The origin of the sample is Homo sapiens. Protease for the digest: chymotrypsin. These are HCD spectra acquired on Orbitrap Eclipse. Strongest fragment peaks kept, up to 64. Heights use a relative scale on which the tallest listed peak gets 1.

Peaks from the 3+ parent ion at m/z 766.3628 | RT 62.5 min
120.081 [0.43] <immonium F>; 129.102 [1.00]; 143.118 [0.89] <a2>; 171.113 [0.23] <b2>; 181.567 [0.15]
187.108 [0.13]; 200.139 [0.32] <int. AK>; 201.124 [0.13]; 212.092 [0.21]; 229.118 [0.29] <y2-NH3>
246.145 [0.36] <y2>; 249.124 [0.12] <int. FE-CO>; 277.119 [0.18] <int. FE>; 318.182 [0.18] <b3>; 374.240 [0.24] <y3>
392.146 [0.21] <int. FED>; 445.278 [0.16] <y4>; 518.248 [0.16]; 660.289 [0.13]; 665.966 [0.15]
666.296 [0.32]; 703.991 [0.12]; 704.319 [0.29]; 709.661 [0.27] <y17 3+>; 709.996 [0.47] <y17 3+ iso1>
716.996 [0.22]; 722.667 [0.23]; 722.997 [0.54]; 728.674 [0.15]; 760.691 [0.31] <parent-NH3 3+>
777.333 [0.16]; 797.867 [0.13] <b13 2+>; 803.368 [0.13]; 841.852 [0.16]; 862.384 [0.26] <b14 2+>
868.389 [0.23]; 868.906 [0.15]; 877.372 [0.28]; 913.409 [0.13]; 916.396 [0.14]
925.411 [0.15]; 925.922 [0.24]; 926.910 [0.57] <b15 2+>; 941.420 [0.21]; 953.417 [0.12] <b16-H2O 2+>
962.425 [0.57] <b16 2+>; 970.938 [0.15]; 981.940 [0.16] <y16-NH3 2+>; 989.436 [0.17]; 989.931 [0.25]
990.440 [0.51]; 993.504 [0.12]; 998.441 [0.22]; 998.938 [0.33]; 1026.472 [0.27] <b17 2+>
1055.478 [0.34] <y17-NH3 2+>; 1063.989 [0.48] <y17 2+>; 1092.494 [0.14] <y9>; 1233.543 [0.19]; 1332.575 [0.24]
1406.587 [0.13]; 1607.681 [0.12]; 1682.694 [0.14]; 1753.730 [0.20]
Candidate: AVFEDKFRPDMEEEEAKNL (prob. 99%)
Chemical formula: C100H153N25O35S | Theoretical neutral mass: 2296.0682 Da | Precursor error: -0.7 ppm | Share of listed intensity explained: 47% | Bonds covered: 8 of 18 | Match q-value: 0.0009 | Protein's organism: Homo sapiens | Measured neutral mass: 2296.067 Da | Cleavage: one end was not made by the enzyme